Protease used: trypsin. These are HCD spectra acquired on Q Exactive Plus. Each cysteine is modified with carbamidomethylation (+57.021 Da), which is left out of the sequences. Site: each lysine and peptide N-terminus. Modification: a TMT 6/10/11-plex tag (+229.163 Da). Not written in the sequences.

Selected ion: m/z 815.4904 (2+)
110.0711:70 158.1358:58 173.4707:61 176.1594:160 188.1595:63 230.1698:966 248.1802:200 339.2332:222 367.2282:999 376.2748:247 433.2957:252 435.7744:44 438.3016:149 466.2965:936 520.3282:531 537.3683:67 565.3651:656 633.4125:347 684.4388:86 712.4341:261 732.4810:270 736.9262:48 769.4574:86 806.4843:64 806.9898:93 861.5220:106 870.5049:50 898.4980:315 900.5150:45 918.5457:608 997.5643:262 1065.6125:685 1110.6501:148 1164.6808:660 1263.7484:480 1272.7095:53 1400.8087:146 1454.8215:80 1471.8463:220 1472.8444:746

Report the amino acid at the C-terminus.
K, lysine.

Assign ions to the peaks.
376.27 [y1 +K] | 433.30 [y2 +G] | 520.33 [y3 +S] | 633.41 [y4 +I] | 732.48 [y5 +V] | 861.52 [y6 +E] | 918.55 [y7 +G] | 1065.61 [y8 +F] | 1164.68 [y9 +V] | 1263.75 [y10 +V] | 367.23 [b1 +H] | 466.30 [b2 +V] | 565.37 [b3 +V] | 712.43 [b4 +F] | 769.46 [b5 +G] | 898.50 [b6 +E] | 997.56 [b7 +V] | 1110.65 [b8 +I] | 339.23 [a1] | 438.30 [a2] | 537.37 [a3] | 684.44 [a4] | 870.50 [a6] | 806.48 [p-H2O++] | 110.07 [immonium H] | 230.17 [cleaved tag] | 806.99 [p-H2O++ M+1]

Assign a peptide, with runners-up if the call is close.
HVVFGEVISGK
Match probability: 0.99
Next best: none

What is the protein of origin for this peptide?
peptidylprolyl isomerase (CTHT_0046150, G0S9J9, Chaetomium thermophilum), residues 147 to 157.

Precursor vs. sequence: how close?
The m/z calculates to 815.4901, so the error is +0.4 ppm.

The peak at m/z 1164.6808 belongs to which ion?
The identity of the m/z 1164.6808 peak is y9: the last 9 residues (VFGEVISGK), charge 1+.

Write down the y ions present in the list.
y1, y2, y3, y4, y5, y6, y7, y8, y9 and y10.